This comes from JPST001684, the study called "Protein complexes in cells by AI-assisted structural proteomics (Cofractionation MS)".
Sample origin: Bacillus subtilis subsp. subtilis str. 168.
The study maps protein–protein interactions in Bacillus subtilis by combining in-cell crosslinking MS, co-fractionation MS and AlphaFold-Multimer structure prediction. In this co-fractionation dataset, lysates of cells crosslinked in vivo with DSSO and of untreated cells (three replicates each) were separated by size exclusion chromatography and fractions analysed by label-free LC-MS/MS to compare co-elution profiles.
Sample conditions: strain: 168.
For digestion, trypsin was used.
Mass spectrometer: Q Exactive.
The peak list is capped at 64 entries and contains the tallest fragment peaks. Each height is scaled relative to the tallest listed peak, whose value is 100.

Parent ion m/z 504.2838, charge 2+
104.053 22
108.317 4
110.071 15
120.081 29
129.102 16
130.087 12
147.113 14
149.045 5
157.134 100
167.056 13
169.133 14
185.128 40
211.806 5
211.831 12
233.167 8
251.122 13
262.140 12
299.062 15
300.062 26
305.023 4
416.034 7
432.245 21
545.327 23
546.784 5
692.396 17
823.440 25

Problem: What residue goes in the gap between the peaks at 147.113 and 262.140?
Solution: The separation is 115.027, consistent with aspartate (D) at residue mass 115.027.

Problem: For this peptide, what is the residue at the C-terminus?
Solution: It is lysine (K).

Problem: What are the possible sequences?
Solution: ALMFIGLDK [99%]

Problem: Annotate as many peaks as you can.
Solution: 104.05 Imm-M, 120.08 Imm-F, 129.10 y1-H2O, 130.09 y1-NH3, 147.11 y1, 157.13 a2, 185.13 b2, 262.14 y2, 432.25 y4, 545.33 y5, 692.40 y6, 823.44 y7